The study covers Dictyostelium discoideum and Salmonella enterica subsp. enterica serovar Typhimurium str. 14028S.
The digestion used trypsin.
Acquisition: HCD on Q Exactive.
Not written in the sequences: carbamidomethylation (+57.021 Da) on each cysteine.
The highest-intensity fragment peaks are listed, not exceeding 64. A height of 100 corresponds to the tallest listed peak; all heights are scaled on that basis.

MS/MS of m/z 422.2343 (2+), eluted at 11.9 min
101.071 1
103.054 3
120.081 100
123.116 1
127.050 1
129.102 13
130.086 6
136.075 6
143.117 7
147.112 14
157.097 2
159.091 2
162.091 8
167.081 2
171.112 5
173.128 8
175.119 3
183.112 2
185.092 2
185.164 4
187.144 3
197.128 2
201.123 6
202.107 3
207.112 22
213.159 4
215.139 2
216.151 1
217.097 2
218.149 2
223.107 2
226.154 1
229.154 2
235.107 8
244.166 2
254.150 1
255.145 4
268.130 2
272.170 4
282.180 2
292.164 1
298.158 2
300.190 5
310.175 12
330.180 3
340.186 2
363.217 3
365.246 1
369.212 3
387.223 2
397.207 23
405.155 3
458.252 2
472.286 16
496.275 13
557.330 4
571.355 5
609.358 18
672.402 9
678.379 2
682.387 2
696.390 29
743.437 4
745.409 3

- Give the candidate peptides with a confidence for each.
  1. FSLVSYK | 0.99

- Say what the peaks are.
  imm(F) 120.081; y1-H2O 129.102; y1-NH3 130.086; imm(Y) 136.075; y1 147.112; internal-SL-CO 173.128; internal-SL-H2O 183.112; internal-LV-CO 185.164; internal-SL 201.123; a2 207.112; internal-LV 213.159; b2-H2O 217.097; b2 235.107; internal-SLV-H2O 282.180; y2-H2O 292.164; internal-SLV 300.190; y2 310.175; b3-H2O 330.180; y6-NH3(2+) 340.186; internal-SLVS 387.223; y3 397.207; y4 496.275; y5 609.358; y6-H2O 678.379; y6 696.390

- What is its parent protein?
  Small aggregate formation protein (smlA, P54661, Dictyostelium discoideum), residues 42 to 48.